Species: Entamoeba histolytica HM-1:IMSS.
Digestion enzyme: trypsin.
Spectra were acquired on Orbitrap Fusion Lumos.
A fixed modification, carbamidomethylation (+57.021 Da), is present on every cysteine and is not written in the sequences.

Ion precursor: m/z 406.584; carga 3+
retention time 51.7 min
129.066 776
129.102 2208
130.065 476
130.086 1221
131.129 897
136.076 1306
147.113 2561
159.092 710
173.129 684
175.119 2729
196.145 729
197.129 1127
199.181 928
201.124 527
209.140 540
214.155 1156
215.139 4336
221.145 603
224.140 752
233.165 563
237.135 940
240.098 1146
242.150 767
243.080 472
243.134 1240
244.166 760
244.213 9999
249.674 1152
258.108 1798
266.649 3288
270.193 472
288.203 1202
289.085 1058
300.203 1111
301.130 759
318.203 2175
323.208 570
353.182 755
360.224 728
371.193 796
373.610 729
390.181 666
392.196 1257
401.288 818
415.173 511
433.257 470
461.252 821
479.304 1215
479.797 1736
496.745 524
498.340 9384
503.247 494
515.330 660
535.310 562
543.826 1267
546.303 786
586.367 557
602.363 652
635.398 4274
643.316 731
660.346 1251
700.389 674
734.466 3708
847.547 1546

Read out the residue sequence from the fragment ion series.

Precursor at m/z 406.584 and 3+, hence neutral mass 1216.730 Da.

y series read C-terminus first; origin at water plus a proton (19.018):
y1 175.119: +156.101 = R
y2 288.203: +113.084 = L/I
y3 401.288: +113.085 = L/I
y4 498.340: +97.052 = P
y5 635.398: +137.058 = H
y6 734.466: +99.068 = V
y7 847.547: +113.081 = L/I
End of the y ladder to MH+: 370.19 = an unread stretch

Beginning at a proton (1.007), read the b ions from the N-terminus:
b2 243.134: +242.127 = perhaps E + L/I, or K + N (order unknown)
b3 371.193: +128.059 = Q

That gives <gap 242.127>QLVHPLLR; these steps do not settle the rest. I and L are not distinguished.

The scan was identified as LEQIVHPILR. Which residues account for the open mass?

242.127: LE, 242.127 by calculation
The peptide's calculated mass is 1216.729 Da.

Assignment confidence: 0.99
Explained peaks: 175.119: y1; 288.203: y2; 401.288: y3; 498.340: y4; 249.674: y4++; 635.398: y5; 318.203: y5++; 734.466: y6; 847.547: y7; 243.134: b2; 371.193: b3; 270.193: y2-H2O; 479.797: y8-NH3++; 543.826: y9-H2O++; 353.182: b3-H2O; 215.139: a2; 209.140: int VH-CO; 214.155: int QI-CO; 237.135: int VH; 240.098: int EQ-H2O; 242.150: int QI; 258.108: int EQ